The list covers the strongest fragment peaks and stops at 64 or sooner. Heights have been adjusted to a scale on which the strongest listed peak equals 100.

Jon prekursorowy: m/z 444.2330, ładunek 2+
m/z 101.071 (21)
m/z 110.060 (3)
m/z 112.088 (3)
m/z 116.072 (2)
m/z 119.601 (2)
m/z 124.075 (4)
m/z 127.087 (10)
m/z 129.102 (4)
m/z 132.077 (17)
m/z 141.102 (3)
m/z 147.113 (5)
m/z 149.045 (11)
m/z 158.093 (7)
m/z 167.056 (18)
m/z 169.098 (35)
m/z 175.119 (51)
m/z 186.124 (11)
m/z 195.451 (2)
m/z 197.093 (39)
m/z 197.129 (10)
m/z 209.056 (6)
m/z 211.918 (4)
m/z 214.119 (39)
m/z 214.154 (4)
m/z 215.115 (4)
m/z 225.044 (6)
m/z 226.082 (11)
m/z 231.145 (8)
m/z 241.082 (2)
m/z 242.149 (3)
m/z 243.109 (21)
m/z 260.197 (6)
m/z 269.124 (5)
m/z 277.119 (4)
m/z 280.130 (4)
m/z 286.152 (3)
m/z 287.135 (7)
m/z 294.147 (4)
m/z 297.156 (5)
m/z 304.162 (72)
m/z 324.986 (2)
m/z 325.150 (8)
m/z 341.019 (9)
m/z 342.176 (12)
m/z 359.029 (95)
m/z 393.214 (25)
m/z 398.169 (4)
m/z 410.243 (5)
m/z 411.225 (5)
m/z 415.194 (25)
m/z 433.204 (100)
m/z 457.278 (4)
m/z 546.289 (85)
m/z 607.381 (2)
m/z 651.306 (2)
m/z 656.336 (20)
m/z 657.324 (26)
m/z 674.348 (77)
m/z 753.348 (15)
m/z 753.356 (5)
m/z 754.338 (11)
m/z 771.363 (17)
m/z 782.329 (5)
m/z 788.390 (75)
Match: VNQIEER (prob. 99%)
Precursor error: +0.7 ppm | Intensity explained: 66% | Bonds covered: 6 of 6 | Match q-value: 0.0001 | Protein: DNA mismatch repair protein MutS (mutS, P49849) | Residues: 302-308
Peak assignments:
175.119 y1
304.162 y2
433.204 y3
546.289 y4
674.348 y5
788.390 y6
214.119 b2
342.176 b3
158.093 y1-NH3
286.152 y2-H2O
287.135 y2-NH3
415.194 y3-H2O
656.336 y5-H2O
657.324 y5-NH3
771.363 y6-NH3
197.093 b2-NH3
325.150 b3-NH3
186.124 a2
214.154 internal QI-CO
215.115 internal NQ-CO
242.149 internal QI
243.109 internal NQ
101.071 imm. Q
112.088 imm. R-NH3

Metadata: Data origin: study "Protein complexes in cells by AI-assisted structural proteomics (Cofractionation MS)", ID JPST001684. Organism(s): Bacillus subtilis subsp. subtilis str. 168. Recorded for this sample: strain: 168. Digestion of the proteins employed trypsin. Instrument = Q Exactive.